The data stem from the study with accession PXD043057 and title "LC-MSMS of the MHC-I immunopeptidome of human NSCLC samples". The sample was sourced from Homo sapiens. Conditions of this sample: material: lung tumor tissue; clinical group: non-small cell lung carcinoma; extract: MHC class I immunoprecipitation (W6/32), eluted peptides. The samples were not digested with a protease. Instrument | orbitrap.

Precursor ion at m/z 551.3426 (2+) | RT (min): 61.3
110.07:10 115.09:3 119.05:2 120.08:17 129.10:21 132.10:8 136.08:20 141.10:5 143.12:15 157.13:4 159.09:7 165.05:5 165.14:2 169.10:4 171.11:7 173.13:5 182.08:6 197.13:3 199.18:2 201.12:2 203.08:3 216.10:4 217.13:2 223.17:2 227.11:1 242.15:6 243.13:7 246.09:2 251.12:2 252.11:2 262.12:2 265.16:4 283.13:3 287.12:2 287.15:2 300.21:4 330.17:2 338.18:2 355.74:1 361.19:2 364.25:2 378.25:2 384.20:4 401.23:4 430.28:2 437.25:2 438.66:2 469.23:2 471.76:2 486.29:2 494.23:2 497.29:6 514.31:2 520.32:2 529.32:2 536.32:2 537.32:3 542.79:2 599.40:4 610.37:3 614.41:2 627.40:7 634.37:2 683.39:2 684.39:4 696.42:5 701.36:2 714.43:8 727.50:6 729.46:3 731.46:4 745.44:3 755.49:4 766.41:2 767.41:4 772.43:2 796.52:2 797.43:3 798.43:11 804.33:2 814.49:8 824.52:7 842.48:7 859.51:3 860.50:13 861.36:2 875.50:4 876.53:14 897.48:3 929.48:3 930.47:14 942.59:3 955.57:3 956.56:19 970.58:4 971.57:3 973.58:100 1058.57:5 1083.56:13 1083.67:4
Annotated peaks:
- 120.08: imm(F)
- 132.10: y(1)
- 242.15: y(2)-H2O
- 243.13: y(2)-NH3
- 265.16: b(4)++
- 330.17: y(3)-NH3
- 378.25: b(6)++
- 401.23: int PFR
- 514.31: int PFRL
- 529.32: b(4)
- 627.40: int PFRLL
- 714.43: int PFRLLS
- 727.50: a(6)
- 729.46: y(6)
- 755.49: b(6)
- 824.52: b(7)-H2O
- 859.51: y(7)-NH3
- 876.53: y(7)
- 942.59: a(8)
- 955.57: y(8)-H2O
- 956.56: y(8)-NH3
- 970.58: b(8)
- 973.58: y(8)
Candidate: KPFRLLSQL
Confidence: secure, 99%
Competing matches: nothing close
PTMs: none | Formula: C52H88N14O12 | Monoisotopic mass: 1100.6706 Da | Mass error: +0.0 ppm | Measured neutral mass: 1100.671 Da | Stretches of unproven order: S7-Q8
Looks chimeric with: AVMNFVVRY, charge 2, m/z 549.79; its peaks: b(2) 171.11, y(1) 182.08, y(2) 338.18, y(3) 437.25, y(4) 536.32, y(5) 683.39, y(6) 797.43